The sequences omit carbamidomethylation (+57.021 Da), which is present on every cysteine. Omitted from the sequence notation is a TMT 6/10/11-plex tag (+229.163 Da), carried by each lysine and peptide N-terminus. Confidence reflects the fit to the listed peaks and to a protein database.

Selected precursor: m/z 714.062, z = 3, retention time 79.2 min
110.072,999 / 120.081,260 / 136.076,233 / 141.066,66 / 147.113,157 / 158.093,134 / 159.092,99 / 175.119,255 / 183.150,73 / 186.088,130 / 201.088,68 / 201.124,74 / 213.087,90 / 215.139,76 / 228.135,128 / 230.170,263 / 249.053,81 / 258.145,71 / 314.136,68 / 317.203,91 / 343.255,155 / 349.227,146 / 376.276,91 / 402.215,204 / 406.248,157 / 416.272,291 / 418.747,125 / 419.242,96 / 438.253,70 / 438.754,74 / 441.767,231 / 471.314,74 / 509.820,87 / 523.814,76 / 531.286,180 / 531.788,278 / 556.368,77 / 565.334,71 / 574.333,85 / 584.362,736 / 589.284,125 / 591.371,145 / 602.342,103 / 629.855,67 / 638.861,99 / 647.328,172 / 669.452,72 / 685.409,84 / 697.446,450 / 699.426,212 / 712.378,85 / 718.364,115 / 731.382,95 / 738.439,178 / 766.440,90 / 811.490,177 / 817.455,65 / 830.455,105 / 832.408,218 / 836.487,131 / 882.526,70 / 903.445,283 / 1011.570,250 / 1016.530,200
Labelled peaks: 120.081 = imm F | 158.093 = y1-NH3 | 175.119 = y1 | 186.088 = internal AGG | 230.170 = cleaved tag | 317.203 = b1 | 402.215 = y3-NH3 | 416.272 = b2 | 419.242 = y3 | 556.368 = a4 | 584.362 = b4 | 647.328 = y6 | 669.452 = a5 | 697.446 = b5 | 718.364 = y7 | 811.490 = b6 | 832.408 = y8 | 882.526 = b7 | 903.445 = y9 | 1011.570 = b8 | 1016.530 = y10
Best hit: SVPAINAEILANAGGNPFR
P(correct): 99%
Modified residues: only the fixed ones
Chemical formula: C92[13C]4H155N26[15N]O28
Calculated mass: 2139.1639 Da
Cleavages seen: 14 of 18
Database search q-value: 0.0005
Species: Drosophila melanogaster
Observed mass: 2139.164 Da

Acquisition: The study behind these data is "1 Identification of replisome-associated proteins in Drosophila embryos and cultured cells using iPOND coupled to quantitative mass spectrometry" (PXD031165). Derived from Drosophila melanogaster. The sample: extract: iPOND streptavidin pull-down of EdU-labelled nascent chromatin; multiplexed conditions: EdU pulse and thymidine chase replicates. The digesting enzyme was trypsin. Frag. method: HCD.